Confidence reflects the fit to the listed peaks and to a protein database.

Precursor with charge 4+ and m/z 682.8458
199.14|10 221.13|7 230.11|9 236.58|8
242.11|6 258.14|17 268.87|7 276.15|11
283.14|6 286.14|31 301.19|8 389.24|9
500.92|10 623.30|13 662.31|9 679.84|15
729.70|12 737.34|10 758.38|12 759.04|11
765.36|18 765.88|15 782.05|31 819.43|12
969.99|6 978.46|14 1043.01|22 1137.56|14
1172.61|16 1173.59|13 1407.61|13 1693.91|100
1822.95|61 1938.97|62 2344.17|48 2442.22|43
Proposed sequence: GEVVASTFDEPASRHVQVAEMVIEK
Match confidence: 0.90
Formula: C118H190N32O40S
Matched intensity: 53%
Bond coverage: 9 of 24
Observed mass: 2727.354 Da
Order taken from the database: G1-V3, S6-T7, F8-D9, P11-V18, A19-V22, E24-K25
Fragment ions:
- 1693.91: y15
- 1822.95: y16
- 2344.17: y21
- 286.14: b3
- 782.05: y21 3+
- 1043.01: y18 2+
- 258.14: a3
- 1172.61: y21 2+
- 758.38: y20 3+
- 819.43: y7
- 276.15: y2
- 199.14: internal-VV
- 389.24: y3

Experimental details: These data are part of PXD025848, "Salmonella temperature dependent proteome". The biological source of the sample is Salmonella enterica subsp. enterica serovar Typhimurium str. 14028S. Sample conditions: strain: 14028s (NCTC 12023); genotype: wild type; material: whole cell lysate; treatment: growth temperature 20 °C; medium: LB medium. The sample was digested using trypsin. What were the spectra measured on? Q Exactive.